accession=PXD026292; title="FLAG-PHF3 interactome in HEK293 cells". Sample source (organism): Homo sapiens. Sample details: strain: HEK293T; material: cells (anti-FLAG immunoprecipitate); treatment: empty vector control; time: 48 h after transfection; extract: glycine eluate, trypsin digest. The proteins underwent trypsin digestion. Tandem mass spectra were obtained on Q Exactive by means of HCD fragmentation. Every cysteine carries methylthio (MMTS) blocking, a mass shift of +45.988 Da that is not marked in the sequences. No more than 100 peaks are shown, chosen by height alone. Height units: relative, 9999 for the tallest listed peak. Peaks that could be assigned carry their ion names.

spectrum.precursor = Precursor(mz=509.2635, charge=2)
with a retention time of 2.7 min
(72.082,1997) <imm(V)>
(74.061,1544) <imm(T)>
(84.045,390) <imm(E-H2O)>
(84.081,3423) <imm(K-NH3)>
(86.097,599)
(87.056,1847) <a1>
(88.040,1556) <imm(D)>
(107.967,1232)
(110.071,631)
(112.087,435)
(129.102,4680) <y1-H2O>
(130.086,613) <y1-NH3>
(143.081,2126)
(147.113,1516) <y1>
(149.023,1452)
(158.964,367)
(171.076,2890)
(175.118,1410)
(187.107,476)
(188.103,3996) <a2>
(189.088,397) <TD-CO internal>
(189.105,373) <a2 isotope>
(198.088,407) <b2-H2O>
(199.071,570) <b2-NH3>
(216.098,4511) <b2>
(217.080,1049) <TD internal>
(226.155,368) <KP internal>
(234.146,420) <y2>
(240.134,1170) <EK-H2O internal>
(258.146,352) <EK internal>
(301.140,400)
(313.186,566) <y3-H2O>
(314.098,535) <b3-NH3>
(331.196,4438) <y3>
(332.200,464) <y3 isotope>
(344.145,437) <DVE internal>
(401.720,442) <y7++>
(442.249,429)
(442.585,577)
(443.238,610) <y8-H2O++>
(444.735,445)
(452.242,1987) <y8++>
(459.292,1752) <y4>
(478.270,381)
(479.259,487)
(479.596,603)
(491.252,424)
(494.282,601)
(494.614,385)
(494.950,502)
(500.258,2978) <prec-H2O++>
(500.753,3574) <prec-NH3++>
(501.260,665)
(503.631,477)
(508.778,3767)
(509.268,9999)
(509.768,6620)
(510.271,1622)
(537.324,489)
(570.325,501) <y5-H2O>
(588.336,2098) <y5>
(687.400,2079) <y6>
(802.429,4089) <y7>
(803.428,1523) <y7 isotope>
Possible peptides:
1) NTDVEKPSK - confident
Formula: C42H72N12O17 | Calculated mass: 1016.5138 Da | Mass error: -1.4 ppm | Intensity explained: 59% | Protein match: Transcription factor E2F7 (E2F7, Q96AV8) | Protein positions: 685-693 | Organism: Homo sapiens | Order taken from the database: none